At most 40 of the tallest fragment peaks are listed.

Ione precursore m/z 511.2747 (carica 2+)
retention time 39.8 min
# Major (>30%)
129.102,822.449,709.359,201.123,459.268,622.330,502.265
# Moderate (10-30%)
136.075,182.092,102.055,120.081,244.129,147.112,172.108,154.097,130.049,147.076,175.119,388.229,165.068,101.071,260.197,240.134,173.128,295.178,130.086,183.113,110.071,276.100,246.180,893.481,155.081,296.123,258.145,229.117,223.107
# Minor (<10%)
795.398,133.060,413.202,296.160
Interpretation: QALSYAVNR
Confidence in the match: high, 99%
Also possible: -
Modified residues: none; Molecular formula: C44H72N14O14; Share of listed intensity explained: 56%; Backbone bonds with an ion: 7 of 8; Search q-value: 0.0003; Protein match: ABC transporter substrate-binding protein (GXM18_26750, A0ABX6JJ88); Precursor neutral mass: 1020.535 Da
Assignments: 175.119 (y1+); 388.229 (y3+); 459.268 (y4+); 622.330 (y5+); 709.359 (y6+); 822.449 (y7+); 893.481 (y8+); 182.092 (b2-H2O+); 295.178 (b3-H2O+); 296.160 (b3-NH3+); 101.071 (a1+); 172.108 (a2+); 502.265 (precursor-H2O++); 173.128 (int. LS-CO); 183.113 (int. LS-H2O); 201.123 (int. LS); 136.075 (Imm-Y)

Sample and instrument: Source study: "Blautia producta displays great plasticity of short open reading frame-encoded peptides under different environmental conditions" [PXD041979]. The sample under study is from Blautia producta ATCC 27340 = DSM 2950. Recorded for this sample: strain: DSM 2950; genome: CP039126; material: cells; time: exponential phase; medium: YCFA; extract: low-molecular-weight fraction, basic depletion (ACN/TEAB). Protease for the digest: trypsin. Fragmentation: HCD.